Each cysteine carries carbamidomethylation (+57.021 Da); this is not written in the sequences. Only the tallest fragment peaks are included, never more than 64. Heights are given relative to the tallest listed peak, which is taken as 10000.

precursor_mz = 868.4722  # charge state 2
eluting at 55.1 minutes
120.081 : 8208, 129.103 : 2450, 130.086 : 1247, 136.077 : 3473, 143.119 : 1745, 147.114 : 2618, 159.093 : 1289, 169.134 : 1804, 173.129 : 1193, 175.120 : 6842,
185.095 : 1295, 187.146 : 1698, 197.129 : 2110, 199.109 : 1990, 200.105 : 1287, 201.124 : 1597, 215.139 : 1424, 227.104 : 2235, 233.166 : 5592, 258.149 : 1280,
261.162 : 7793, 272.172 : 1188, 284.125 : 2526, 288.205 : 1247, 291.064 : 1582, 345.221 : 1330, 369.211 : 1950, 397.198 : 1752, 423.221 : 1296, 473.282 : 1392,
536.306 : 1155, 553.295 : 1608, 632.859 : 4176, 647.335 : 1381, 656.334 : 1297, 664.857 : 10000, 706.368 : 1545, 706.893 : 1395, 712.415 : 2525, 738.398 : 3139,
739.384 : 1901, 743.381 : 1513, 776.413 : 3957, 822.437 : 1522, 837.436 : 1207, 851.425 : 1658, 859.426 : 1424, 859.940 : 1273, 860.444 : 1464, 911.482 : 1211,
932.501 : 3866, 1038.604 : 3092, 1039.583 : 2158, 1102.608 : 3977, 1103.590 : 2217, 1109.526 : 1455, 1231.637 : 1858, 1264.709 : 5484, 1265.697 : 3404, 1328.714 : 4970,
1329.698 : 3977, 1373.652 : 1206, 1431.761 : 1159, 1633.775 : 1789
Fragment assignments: 175.120: y1 +R, 345.221: y3 +AV, 473.282: y4 +Q, 776.413: y7 +GM(ox)V, 932.501: y8 +K(fo), 1102.608: y10 +GI, 1231.637: y11 +E, 1328.714: y12 +P, 664.857: y12^2, 738.398: y13^2 +F, 261.162: b2 +FL, 712.415: y7-CH4SO, 1264.709: y12-CH4SO, 632.859: y12-CH4SO^2, 656.334: y12-NH3^2, 233.166: a2, 859.940: p-NH3^2, 199.109: internal PE-CO, 200.105: internal QA, 227.104: internal PE, 284.125: internal PEG, 120.081: immonium F, 860.444: p-NH3^2 13C
Plausible peptides:
1) FLFPEGIK(fo)GM(ox)VQAVR: 90%
Theoretical neutral mass: 1734.9127 Da
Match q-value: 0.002
Protein's organism: Homo sapiens
Observed mass: 1734.930 Da
Residues whose order the peaks leave open: F1-L2, G6-I7, G9-V11, A13-V14

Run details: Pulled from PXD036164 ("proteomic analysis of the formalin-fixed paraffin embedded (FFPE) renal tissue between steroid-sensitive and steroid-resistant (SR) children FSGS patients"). Species: Homo sapiens. FFPE sections deparaffinized (xylene, ethanol series), lysed/reduced/alkylated at 99°C, trypsin digested, C18 desalted; EASY-nLC 1200 C18 75 min gradient on Q Exactive HF-X, DDA, HCD. Sample details: material: kidney biopsy, formalin-fixed paraffin-embedded; clinical group: focal segmental glomerulosclerosis (children). Peptides were produced with trypsin as the protease. For these spectra the fragmentation method was HCD.